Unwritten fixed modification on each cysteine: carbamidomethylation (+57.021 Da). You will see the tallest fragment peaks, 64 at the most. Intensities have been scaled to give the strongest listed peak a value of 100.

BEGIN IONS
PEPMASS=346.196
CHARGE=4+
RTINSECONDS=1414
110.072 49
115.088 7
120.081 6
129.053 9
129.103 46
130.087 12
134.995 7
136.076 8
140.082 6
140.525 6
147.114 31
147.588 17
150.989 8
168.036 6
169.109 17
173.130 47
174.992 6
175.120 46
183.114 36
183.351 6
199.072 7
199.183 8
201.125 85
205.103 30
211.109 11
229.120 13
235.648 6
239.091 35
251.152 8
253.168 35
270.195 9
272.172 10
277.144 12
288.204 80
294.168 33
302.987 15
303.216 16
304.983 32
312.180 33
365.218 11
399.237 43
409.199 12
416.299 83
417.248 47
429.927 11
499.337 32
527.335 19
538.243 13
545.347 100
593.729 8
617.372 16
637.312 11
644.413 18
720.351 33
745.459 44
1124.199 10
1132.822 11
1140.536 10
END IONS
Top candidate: HRN[Deamidated]EVTVELRK
Assignment confidence: 0.99
Modified residues: deamidation on N3
Molecular formula: C58H100N20O19
Explained intensity: 45%
Source protein: Importin subunit alpha-4 (KPNA3, O00505)
Protein positions: 28-38
Organism: Homo sapiens
Peaks accounted for: Imm-H at 110.07 | y1-H2O at 129.10 | y1-NH3 at 130.09 | y1 at 147.11 | b2++ at 147.59 | b3++ at 205.10 | b2-NH3 at 277.14 | b2 at 294.17 | y2 at 303.22 | internal-ELR at 399.24 | b3 at 409.20 | y3 at 416.30 | y4-H2O at 527.34 | b4 at 538.24 | y4 at 545.35 | b5 at 637.31 | y5 at 644.41 | b6-H2O at 720.35 | y6 at 745.46

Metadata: Biological source: Homo sapiens. Digestion of the proteins employed trypsin. The spectra were recorded with HCD fragmentation.